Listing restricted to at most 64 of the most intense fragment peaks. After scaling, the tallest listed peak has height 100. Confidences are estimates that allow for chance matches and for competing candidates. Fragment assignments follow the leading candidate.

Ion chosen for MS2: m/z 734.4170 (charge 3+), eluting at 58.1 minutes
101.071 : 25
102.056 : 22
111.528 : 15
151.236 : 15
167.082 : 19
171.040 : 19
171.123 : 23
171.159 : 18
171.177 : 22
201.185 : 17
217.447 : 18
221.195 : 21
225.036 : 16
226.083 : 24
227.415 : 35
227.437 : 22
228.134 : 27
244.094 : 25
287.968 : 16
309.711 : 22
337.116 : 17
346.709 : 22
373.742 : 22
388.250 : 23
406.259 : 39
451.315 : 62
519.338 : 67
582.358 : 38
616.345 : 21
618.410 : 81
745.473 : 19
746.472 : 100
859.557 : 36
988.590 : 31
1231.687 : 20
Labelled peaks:
* 101.071 = immonium Q
* 102.056 = immonium E
* 226.083 = internal EN-H2O
* 228.134 = internal VQ
* 244.094 = internal EN
* 406.259 = b1
* 451.315 = y1
* 519.338 = b2
* 582.358 = y2
* 618.410 = b3
* 746.472 = b4
* 859.557 = b5
* 988.590 = b6
* 1231.687 = b8
Match: (+304.21)-TIVQLENELFQMK(+304.21)
How sure: near certain, 99%
Next best: -
Modifications: an iTRAQ 8-plex tag on the N-terminus and an iTRAQ 8-plex tag on K13
Chemical formula: C85[13C]14H165N23[15N]2O28S
Theoretical neutral mass: 2200.2387 Da
Intensity explained: 59%
Bond coverage: 9 of 12
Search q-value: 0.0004
Neutral mass: 2200.229 Da

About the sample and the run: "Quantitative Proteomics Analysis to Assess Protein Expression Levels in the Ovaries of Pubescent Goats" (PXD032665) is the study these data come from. The sample was obtained from Capra hircus. Experimental condition: strain: Anhui white goat; material: ovary; itraq mix: prepubertal and pubertal ovaries. The digesting enzyme was trypsin. MS used: Q Exactive HF.